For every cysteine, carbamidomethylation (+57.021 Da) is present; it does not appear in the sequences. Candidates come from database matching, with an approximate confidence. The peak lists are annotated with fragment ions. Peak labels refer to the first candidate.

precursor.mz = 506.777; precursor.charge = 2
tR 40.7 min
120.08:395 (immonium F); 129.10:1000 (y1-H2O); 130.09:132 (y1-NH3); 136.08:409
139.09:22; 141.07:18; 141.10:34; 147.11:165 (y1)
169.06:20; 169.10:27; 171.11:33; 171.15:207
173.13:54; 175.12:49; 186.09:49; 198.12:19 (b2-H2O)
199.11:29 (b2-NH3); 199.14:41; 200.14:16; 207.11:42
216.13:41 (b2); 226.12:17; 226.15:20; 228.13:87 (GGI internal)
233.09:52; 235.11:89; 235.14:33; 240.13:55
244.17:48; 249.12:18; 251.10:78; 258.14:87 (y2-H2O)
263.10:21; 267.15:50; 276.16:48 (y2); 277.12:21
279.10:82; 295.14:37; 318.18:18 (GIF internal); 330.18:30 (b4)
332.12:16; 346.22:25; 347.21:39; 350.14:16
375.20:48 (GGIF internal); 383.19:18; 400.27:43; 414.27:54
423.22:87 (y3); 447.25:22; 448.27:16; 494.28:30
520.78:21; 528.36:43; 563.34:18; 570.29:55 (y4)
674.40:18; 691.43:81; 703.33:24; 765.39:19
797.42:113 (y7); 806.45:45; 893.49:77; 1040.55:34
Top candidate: SKGGIFFEK
Confidence in the match: confident
Alternative assignments: none found
Modifications: none | Intensity explained: 51% | Source protein: Flagellar synthesis regulator FleN, putative (TDE_1397, Q73MV9) | Protein's organism: Treponema denticola | Precursor neutral mass: 1011.539 Da | Residues whose order the peaks leave open: S1-K2

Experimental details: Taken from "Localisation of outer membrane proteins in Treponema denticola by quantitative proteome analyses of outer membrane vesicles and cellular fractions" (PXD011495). In terms of species, the sample is from Treponema denticola ATCC 35405. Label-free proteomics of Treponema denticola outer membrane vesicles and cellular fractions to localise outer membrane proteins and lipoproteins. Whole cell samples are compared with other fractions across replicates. Conditions of this sample: strain: ATCC 35405. Proteolysis: trypsin. Data were collected on Q Exactive.